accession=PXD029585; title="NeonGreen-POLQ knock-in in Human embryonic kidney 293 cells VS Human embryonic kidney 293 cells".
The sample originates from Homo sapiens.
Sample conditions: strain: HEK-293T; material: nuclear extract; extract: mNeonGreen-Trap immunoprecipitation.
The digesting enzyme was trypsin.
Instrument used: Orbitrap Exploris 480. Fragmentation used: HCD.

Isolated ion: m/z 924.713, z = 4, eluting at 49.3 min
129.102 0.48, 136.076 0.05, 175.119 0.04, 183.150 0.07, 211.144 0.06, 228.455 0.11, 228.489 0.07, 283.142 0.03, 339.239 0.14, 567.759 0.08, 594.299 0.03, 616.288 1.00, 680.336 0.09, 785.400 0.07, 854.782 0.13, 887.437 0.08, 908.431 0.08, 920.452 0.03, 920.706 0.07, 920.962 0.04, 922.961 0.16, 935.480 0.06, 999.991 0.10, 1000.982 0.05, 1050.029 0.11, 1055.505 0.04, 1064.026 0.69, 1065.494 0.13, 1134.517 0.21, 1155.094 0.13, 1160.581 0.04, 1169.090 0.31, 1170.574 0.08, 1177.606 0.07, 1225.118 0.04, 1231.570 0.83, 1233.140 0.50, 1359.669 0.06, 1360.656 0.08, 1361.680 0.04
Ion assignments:
175.119,y1 +R
594.299,y5
908.431,y8 +GQE
1134.517,y10 +PE
567.759,y10(2+)
1231.570,y11 +P
616.288,y11(2+)
1359.669,y12 +K
680.336,y12(2+)
785.400,y14(2+) +PL
211.144,b2 +LP
935.480,b8
1160.581,b11 +PGA
1360.656,b13 +AE
887.437,b17(2+)
922.961,b18(2+) +A
999.991,b20(2+) +PG
1064.026,b21(2+) +Q
1169.090,b23(2+) +PL
1233.140,b24(2+) +K
854.782,b25(3+) +P
1055.505,b21-NH3(2+)
183.150,a2
920.452,parent-NH3(4+)
283.142,internal PGQ
339.239,internal PLK
136.076,imm(Y)
920.706,parent-NH3(4+)+i
920.962,parent-NH3(4+)+2i
Potential peptides:
1) LPFRGNSYPGAAEGRAEAPGQPLKPPEGQEGFSQR [0.90]
PTMs: none | Cleavages seen: 14 of 34 | From protein: Zinc finger protein 629 (ZNF629, Q9UEG4) | Order not fixed by the main ion series: L1-P2, F3-Y8, P9-A11, A12-E13, G14-E17, P19-G20, P22-L23, P26-E27, G28-E30, G31-Q34